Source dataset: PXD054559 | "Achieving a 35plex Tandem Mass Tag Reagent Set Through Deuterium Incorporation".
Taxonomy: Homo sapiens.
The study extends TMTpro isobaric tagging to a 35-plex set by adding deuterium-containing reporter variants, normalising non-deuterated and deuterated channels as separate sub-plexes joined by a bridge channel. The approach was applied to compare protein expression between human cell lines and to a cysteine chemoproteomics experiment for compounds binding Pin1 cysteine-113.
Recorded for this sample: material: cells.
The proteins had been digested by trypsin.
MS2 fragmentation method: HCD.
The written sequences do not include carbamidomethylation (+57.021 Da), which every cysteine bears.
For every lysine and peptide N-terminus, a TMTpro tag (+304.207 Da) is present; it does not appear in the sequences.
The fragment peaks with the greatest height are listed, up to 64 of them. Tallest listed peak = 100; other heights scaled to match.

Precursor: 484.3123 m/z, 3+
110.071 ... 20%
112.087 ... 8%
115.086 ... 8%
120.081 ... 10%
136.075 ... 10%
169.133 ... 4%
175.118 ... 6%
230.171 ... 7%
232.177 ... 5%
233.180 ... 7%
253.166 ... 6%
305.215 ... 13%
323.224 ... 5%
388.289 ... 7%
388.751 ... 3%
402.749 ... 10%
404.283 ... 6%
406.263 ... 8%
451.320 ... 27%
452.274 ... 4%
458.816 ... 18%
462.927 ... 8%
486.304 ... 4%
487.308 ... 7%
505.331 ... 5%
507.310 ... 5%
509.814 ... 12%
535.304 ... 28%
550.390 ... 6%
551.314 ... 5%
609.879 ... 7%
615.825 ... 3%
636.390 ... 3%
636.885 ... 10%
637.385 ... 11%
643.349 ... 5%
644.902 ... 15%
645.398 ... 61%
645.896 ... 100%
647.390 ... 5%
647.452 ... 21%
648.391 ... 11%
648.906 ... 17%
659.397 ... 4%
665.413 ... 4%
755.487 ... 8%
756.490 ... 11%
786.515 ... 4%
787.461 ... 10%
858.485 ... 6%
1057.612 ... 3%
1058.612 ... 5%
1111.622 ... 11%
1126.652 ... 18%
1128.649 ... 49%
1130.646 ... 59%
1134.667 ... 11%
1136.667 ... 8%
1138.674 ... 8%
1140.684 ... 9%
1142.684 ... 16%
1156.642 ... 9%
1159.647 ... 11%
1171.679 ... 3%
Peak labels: 451.320 = y1, 550.390 = y2, 458.816 = y5 2+, 406.263 = b1, 535.304 = b2, 648.391 = b3, 402.749 = b4 2+, 786.515 = y4-NH3, 787.461 = b4-NH3, 507.310 = a2, 112.087 = immonium R-NH3, 305.215 = cleaved tag
Putative IDs:
- TELRPVK (prob. 0.99)
Monoisotopic mass: 1449.9164 Da | Precursor error: -0.9 ppm | Backbone bonds with an ion: 6 of 6 | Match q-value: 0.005 | Taxon: Homo sapiens | Stretches of unproven order: none